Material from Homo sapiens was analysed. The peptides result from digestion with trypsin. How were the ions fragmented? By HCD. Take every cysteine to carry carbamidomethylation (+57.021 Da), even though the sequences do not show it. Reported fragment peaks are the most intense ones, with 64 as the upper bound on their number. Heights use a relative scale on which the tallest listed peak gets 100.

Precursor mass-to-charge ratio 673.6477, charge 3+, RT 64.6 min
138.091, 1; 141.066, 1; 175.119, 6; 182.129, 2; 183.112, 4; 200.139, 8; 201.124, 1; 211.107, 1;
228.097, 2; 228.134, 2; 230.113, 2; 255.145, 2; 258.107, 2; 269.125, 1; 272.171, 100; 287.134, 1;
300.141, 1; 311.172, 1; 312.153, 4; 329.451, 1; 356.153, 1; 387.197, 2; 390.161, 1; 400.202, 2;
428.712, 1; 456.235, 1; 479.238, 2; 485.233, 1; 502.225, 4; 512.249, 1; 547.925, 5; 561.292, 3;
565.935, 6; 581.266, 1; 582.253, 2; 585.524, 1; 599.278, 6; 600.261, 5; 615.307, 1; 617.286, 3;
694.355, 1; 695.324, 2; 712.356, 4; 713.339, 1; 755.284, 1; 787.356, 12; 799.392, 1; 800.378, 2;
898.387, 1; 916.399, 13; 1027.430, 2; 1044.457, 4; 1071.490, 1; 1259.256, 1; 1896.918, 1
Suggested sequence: QVTSNSLSGTQEDGLDDPR
Confidence in the match: 99%
Chemical formula: C80H131N25O36
Monoisotopic mass: 2017.9189 Da
Precursor mass error: +1.2 ppm
Explained intensity: 82%
What each peak is:
ion	m/z
y(2)+	272.171
y(8)+	916.399
y(7)+	787.356
a(2)+	200.139
b(6)-H2O+	599.278
y(1)+	175.119
b(6)-NH3+	600.261
int. VT-H2O	183.112
b(3)-NH3+	312.153
y(4)+	502.225
b(7)-H2O+	712.356
y(9)+	1044.457
b(6)+	617.286
b(2)+	228.134
y(9)-NH3+	1027.430
y(2)-NH3+	255.145
y(3)+	387.197
b(8)-NH3+	800.378
int. QE	258.107
int. TQ	230.113
b(3)-H2O+	311.172
b(8)-H2O+	799.392
b(5)-H2O+	512.249
y(8)-H2O+	898.387
y(5)+	615.307
int. TSNS	390.161
b(7)-NH3+	713.339
int. VT	201.124
int. GTQ	287.134
b(2)-NH3+	211.107
int. GTQ-H2O	269.125